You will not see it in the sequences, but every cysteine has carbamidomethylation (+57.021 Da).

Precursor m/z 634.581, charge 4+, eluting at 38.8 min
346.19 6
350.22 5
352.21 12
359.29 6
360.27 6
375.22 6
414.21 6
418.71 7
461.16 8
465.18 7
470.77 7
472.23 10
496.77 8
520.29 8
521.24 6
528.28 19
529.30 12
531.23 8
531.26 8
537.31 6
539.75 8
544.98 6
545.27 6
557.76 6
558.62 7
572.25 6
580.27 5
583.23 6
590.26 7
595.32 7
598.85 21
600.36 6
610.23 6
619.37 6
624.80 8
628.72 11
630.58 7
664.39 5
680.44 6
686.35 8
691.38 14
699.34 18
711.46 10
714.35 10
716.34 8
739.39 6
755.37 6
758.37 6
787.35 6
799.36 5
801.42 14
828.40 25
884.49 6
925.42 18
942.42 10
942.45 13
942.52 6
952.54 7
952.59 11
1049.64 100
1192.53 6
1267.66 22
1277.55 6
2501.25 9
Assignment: LREEWNNFSYFPEITHIVIK, 90%
Bond coverage: 8 of 19
Fragment annotation:
mz,ion
1049.64,y9
828.40,b6
598.85,y10++
528.28,b4
925.42,b7-NH3
691.38,internal PEITHI
942.45,b7
952.59,y8
714.35,b5
545.27,b8++
350.22,internal HIV
580.27,b9-NH3++

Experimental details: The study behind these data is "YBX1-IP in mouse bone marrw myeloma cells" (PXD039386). The sample derives from Mus musculus. Cell lysis, YBX1 immunoprecipitation, SDS-PAGE, in-gel reduction (DTT), alkylation (iodoacetamide) and trypsin digestion, peptide extraction with acetonitrile/formic acid; LC-MS/MS on Q Exactive HF. Experimental condition: material: bone marrow myeloma cells; treatment: immunoprecipitation with anti-YBX1 antibody; extract: YBX1 immunoprecipitate, in-gel trypsin digest. Digestion of the proteins employed trypsin. Fragmentation: CID; instrument: Q Exactive HF.